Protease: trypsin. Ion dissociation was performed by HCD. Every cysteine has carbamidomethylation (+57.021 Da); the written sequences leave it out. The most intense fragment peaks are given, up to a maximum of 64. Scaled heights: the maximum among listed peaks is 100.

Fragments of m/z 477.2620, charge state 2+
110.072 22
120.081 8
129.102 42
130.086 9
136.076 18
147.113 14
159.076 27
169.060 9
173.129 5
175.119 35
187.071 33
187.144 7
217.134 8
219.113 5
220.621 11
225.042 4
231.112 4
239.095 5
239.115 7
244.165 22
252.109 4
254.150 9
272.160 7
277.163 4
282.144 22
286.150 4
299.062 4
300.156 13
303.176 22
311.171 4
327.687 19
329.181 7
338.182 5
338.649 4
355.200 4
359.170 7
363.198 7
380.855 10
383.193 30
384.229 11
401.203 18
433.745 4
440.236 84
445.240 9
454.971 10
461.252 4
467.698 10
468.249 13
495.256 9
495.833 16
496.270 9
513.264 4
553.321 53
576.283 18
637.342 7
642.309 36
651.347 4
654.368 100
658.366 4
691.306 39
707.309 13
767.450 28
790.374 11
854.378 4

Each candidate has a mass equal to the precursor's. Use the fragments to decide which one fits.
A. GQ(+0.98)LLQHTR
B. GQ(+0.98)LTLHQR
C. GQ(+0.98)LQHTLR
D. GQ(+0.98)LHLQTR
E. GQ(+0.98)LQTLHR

The answer is B.

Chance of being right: 99%
Peak labels:
175.119	y1
303.176	y2
440.236	y3
553.321	y4
277.163	y4²⁺
654.368	y5
327.687	y5²⁺
767.450	y6
384.229	y6²⁺
187.071	b2
300.156	b3
401.203	b4
651.347	b6
286.150	y2-NH3
637.342	y5-NH3
169.060	b2-H2O
282.144	b3-H2O
383.193	b4-H2O
496.270	b5-H2O
159.076	a2
272.160	a3
110.072	H immonium